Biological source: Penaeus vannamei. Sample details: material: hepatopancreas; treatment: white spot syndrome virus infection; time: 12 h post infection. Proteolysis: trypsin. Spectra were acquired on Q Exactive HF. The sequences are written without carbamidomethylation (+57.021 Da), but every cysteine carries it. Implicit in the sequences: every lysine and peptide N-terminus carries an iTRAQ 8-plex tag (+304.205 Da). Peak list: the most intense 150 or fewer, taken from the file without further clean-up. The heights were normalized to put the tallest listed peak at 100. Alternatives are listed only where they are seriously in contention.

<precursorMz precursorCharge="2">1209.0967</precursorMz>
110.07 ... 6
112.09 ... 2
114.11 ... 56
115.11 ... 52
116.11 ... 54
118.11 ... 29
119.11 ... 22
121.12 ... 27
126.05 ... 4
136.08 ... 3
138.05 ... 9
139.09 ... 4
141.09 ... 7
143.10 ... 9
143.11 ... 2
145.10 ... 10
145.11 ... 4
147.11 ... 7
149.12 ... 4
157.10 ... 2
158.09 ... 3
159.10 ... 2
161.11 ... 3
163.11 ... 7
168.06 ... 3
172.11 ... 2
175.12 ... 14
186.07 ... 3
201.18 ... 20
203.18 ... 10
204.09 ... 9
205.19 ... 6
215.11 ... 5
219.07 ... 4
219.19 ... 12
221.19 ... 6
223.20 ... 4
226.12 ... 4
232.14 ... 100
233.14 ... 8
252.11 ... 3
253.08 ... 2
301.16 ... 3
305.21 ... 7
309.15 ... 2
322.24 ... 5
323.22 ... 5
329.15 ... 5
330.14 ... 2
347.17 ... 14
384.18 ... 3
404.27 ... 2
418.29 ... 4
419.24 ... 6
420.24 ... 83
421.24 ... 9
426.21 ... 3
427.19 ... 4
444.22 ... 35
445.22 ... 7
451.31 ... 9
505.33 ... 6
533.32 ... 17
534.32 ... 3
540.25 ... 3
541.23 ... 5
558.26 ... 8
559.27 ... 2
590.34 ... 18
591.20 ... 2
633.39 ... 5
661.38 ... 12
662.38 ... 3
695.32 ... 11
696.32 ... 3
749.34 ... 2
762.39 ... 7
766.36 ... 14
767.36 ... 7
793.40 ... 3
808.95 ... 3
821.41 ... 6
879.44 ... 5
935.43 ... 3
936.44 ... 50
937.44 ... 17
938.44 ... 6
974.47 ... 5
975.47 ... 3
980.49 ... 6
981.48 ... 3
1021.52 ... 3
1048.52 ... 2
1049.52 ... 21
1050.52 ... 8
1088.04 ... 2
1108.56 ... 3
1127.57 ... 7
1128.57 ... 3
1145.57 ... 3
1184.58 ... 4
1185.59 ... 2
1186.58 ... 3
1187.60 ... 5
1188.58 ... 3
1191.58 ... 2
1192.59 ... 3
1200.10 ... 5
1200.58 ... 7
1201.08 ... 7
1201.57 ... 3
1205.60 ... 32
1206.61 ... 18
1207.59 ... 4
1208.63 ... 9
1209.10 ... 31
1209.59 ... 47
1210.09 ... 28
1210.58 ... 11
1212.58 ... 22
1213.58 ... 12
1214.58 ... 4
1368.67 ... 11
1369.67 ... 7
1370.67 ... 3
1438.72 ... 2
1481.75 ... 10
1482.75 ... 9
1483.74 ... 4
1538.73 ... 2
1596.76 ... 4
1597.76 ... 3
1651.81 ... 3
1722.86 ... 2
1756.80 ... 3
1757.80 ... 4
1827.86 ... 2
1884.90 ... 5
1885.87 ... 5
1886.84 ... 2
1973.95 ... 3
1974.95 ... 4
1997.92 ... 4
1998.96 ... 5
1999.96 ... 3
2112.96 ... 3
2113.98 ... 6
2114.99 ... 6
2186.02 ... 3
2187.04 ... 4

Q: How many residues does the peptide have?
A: Its length is 19 residues.

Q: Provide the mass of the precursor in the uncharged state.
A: 2416.179 Da; that is (m/z − 1.00728) times 2.

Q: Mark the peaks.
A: 175.12 (y1 +R), 232.14 (y2 +G), 347.17 (y3 +N(+0.98)), 444.22 (y4 +P), 558.26 (y5 +N), 695.32 (y6 +H), 766.36 (y7 +A), 879.44 (y8 +I), 980.49 (y9 +T), 1108.56 (y10 +Q), 1205.60 (y11 +P), 1368.67 (y12 +Y), 1481.75 (y13 +I), 1596.76 (y14 +D), 1756.80 (y15 +C), 1827.86 (y16 +A), 1997.92 (y18 +LG), 420.24 (b1 +D), 533.32 (b2 +L), 590.34 (b3 +G), 661.38 (b4 +A), 821.41 (b5 +C), 936.44 (b6 +D), 1049.52 (b7 +I), 1212.58 (b8 +Y), 1538.73 (b11 +PQT), 1651.81 (b12 +I), 1722.86 (b13 +A), 1973.95 (b15 +HN), 2186.02 (b17 +PN(+0.98)), 158.09 (y1-NH3), 215.11 (y2-NH3), 329.15 (y3-H2O), 330.14 (y3-NH3), 426.21 (y4-H2O), 427.19 (y4-NH3), 541.23 (y5-NH3), 749.34 (y7-NH3), 1187.60 (y11-H2O), 1188.58 (y11-NH3), 505.33 (a2), 633.39 (a4), 1184.58 (a8), 1200.10 (parent-H2O++), 1200.58 (parent-NH3++), 1209.10 (parent++), 226.12 (int. PQ), 252.11 (int. HN), 110.07 (immonium H), 112.09 (immonium R-NH3), 136.08 (immonium Y), 114.11 (tag reporter), 115.11 (tag reporter), 116.11 (tag reporter), 118.11 (tag reporter), 119.11 (tag reporter), 121.12 (tag reporter), 233.14 (y2 isotope), 421.24 (b1 isotope), 445.22 (y4 isotope), 534.32 (b2 isotope), 559.27 (y5 isotope), 696.32 (y6 isotope), 767.36 (y7 isotope), 937.44 (b6 isotope), 938.44 (b6 2nd isotope), 1050.52 (b7 isotope), 1185.59 (a8 isotope), 1201.08 (parent-NH3++ isotope), 1206.61 (y11 isotope), 1209.59 (parent++ isotope), 1210.09 (parent++ 2nd isotope), 1210.58 (parent++ 3rd isotope), 1213.58 (b8 isotope), 1214.58 (b8 2nd isotope), 1369.67 (y12 isotope), 1370.67 (y12 2nd isotope), 1482.75 (y13 isotope), 1483.74 (y13 2nd isotope), 1597.76 (y14 isotope), 1757.80 (y15 isotope), 1974.95 (b15 isotope)

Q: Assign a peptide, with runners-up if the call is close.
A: DLGACDIYPQTIAHNPN(+0.98)GR
Confidence in the match: 99%
Other possibilities: none close

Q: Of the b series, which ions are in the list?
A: b1, b2, b3, b4, b5, b6, b7, b8, b11, b12, b13, b15 and b17.

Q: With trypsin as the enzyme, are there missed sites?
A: No.

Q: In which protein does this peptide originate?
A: Coatomer subunit beta' (C7M84_003845, A0A423TM28), residues 347 to 365; the same sequence is also encoded elsewhere (other genes: 1).

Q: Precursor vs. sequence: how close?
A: Theoretical m/z 1209.0947; mass error +1.7 ppm.